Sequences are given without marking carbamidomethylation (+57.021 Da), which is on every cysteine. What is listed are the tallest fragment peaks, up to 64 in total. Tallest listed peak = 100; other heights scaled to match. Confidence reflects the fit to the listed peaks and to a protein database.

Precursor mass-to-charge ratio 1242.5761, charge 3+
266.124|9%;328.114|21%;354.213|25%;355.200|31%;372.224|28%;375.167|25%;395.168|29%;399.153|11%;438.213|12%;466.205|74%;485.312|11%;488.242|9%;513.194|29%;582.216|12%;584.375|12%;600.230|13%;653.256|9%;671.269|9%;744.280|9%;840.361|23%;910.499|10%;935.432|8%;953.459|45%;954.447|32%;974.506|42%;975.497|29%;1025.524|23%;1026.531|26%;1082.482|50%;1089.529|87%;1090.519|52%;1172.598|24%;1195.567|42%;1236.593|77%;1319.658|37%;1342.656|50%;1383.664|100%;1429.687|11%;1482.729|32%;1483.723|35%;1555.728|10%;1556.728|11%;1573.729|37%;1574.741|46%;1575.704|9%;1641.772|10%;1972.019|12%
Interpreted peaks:
mz,ion
372.224,y3
485.312,y4
584.375,y5
974.506,y9
1089.529,y10
1236.593,y11
1383.664,y12
1482.729,y13
266.124,b3
395.168,b4
466.205,b5
840.361,b8
953.459,b9
1082.482,b10
1195.567,b11
1342.656,b12
1429.687,b13
1573.729,b15
354.213,y3-H2O
355.200,y3-NH3
910.499,y9-CH4SO
1025.524,y10-CH4SO
1172.598,y11-CH4SO
1319.658,y12-CH4SO
935.432,b9-H2O
1555.728,b15-H2O
1556.728,b15-NH3
438.213,a5
328.114,int PDD
375.167,int PYN
399.153,int PDDA
513.194,int PDDAN
600.230,int PDDANS
1026.531,y10-CH4SO isotope
1483.723,y13 isotope
1574.741,b15 isotope
First choice: AGHEAPYNIELFSGSPDDANSAVFFN[+0.9840]GAM[+15.9949]DVLQPK
Est. probability: 0.95
PTMs: deamidation on N26 and oxidation on M29
Molecular formula: C165H241N41O56S
Precursor mass error: +2.0 ppm
Matched intensity: 86%
Bond coverage: 18 of 34
Measured neutral mass: 3724.706 Da
Order not shown by the fragments: A1-H3, P6-N8, G14-S15, P16-A22, G27-D30, Q33-K35

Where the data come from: Taxon: Microbacterium sp. Recorded for this sample: strain: HG3. Digestion enzyme: trypsin. Analysis was carried out on Q Exactive HF.